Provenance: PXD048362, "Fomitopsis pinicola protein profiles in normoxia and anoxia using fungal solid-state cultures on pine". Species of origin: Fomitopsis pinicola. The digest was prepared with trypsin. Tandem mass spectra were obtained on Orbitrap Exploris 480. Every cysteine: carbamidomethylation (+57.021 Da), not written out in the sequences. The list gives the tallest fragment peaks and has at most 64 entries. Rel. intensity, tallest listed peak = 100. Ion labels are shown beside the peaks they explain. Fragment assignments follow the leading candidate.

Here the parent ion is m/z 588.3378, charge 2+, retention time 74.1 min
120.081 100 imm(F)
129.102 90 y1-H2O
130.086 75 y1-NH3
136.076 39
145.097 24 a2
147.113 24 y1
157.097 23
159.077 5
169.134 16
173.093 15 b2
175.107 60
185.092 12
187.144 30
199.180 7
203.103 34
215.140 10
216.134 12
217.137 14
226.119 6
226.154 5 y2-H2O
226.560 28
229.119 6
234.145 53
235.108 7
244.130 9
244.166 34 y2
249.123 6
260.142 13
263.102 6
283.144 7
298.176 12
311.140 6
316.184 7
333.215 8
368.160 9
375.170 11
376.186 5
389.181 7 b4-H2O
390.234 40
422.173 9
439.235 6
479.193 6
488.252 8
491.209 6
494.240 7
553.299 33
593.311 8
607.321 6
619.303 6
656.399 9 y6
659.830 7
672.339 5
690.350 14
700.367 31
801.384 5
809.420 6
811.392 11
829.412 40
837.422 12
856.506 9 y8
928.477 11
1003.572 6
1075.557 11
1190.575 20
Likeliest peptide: TAFSILLADPK
Confidence: secure
Modifications: none | Chemical formula: C55H90N12O16 | Theoretical neutral mass: 1174.6598 Da | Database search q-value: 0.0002 | Observed mass: 1174.661 Da | Order not fixed by the main ion series: T1-A2, S4-I5, L6-D9
Likely also present: TTIMKDFVEFYGVSK, charge 3, m/z 588.97; its peaks: b2 203.103, y2 234.145, y3 333.215, y4 390.234, y5 553.299, b6 690.350, y6 700.367, y7 829.412, b7 837.422, y8 928.477, y10 1190.575